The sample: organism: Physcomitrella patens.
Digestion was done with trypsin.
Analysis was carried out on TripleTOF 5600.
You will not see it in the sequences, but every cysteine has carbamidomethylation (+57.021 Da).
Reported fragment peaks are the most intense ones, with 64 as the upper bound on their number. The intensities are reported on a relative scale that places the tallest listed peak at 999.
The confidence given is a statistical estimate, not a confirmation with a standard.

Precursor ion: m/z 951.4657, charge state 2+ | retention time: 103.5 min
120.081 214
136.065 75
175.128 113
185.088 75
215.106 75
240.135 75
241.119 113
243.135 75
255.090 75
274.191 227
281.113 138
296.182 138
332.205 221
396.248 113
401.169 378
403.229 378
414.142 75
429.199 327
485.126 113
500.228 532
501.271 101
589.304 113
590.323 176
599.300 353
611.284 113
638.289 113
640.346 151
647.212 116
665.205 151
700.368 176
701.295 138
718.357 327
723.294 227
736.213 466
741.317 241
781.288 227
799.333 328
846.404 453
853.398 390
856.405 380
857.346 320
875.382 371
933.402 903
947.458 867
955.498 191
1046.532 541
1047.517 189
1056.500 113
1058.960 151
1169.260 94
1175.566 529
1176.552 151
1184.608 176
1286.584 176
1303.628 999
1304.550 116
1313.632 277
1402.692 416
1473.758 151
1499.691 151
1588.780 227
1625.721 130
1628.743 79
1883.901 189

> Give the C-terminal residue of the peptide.
R, that is, arginine.

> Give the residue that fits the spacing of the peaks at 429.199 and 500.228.
Observed difference: 71.029. Matching residue: alanine (A). Residue mass: 71.037.

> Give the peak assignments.
- 274.191: y2 +VR
- 403.229: y3 +E
- 589.304: y4 +W
- 718.357: y5 +E
- 846.404: y6 +Q
- 947.458: y7 +T
- 1046.532: y8 +V
- 1175.566: y9 +E
- 1303.628: y10 +Q
- 1402.692: y11 +V
- 1473.758: y12 +A
- 1588.780: y13 +D
- 215.106: b2 +VD
- 429.199: b4 +VD
- 500.228: b5 +A
- 599.300: b6 +V
- 856.405: b8 +QE
- 1313.632: b12
- 1499.691: b13 +W
- 1628.743: b14 +E
- 1286.584: y10-NH3
- 401.169: internal DVDA

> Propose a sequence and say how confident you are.
VDVDAVQEVTQEWEVR (confidence 0.99)

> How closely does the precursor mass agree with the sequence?
Against the calculated m/z of 951.4656, the error is +0.1 ppm.